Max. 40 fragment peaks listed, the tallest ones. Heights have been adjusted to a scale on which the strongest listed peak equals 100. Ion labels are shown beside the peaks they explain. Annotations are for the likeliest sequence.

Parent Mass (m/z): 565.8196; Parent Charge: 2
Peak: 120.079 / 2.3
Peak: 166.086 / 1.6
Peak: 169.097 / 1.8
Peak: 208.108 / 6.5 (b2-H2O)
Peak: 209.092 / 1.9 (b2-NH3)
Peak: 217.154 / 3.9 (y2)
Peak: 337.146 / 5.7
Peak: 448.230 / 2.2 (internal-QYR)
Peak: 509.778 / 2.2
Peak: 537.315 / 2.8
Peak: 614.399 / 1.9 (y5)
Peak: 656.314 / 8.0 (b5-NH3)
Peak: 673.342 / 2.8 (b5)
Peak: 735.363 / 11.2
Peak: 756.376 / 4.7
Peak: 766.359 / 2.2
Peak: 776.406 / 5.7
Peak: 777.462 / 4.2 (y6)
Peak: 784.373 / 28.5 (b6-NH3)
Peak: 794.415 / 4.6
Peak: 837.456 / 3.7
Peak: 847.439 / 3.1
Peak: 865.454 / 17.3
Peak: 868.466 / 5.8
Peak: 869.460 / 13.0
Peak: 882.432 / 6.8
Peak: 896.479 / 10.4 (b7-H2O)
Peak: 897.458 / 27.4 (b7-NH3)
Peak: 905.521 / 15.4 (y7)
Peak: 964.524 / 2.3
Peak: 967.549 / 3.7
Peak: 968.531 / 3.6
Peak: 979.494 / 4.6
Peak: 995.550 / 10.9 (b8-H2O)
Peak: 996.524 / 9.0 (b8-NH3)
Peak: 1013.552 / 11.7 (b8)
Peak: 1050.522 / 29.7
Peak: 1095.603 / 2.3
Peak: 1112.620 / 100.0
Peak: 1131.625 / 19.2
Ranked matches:
* QPQYRQIVV (prob. 0.99)
Modifications: none | Calculated monoisotopic mass: 1129.6244 Da | Mass error: +0.2 ppm | Matched intensity: 36% | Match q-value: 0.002 | Neutral mass: 1129.625 Da | Order not shown by the fragments: Q1-P2, Q6-I7

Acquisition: The sample material stems from Homo sapiens. No protease was used to prepare these peptides. Measured on Q Exactive.